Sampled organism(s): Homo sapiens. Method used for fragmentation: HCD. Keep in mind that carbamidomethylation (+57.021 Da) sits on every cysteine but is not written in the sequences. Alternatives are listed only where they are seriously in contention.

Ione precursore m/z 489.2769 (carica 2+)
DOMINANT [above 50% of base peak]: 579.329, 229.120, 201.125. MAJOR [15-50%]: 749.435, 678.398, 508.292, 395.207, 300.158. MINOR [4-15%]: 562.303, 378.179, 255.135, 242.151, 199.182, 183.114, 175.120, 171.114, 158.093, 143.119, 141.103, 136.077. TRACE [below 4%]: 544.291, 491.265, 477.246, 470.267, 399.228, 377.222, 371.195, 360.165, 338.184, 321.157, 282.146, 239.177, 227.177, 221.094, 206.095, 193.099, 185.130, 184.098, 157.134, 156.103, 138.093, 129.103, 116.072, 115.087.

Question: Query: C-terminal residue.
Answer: R = arginine.

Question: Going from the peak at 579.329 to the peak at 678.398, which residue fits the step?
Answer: gap=99.069; residue=valine (V); residue mass=99.068

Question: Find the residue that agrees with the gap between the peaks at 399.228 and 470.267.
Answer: The interval measures 71.039 and matches alanine (A), residue mass 71.037.

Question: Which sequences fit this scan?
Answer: DLAVALGYR
Reliability: near certain
Next best: none in contention

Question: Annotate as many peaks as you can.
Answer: 136.08 is Y immonium, 143.12 is internal AV-CO, 157.13 is internal LA-CO, 158.09 is y1-NH3, 171.11 is internal AV, 175.12 is y1, 185.13 is internal LA, 193.10 is internal GY-CO, 201.13 is a2, 221.09 is internal GY, 229.12 is b2, 242.15 is internal AVA, 282.15 is b3-H2O, 300.16 is b3, 321.16 is y2-NH3, 338.18 is y2, 378.18 is y3-NH3, 395.21 is y3, 399.23 is b4, 470.27 is b5, 491.27 is y4-NH3, 508.29 is y4, 562.30 is y5-NH3, 579.33 is y5, 678.40 is y6, 749.44 is y7

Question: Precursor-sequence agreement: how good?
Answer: From the calculated m/z, 489.2744, an error of +5.2 ppm follows.

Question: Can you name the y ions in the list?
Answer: y1, y2, y3, y4, y5, y6 and y7.

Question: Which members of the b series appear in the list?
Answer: b2, b3, b4 and b5.

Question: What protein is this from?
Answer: DNA-binding protein RFXANK (RFXANK, O14593), residues 228 to 236 (shared; other genes: 1).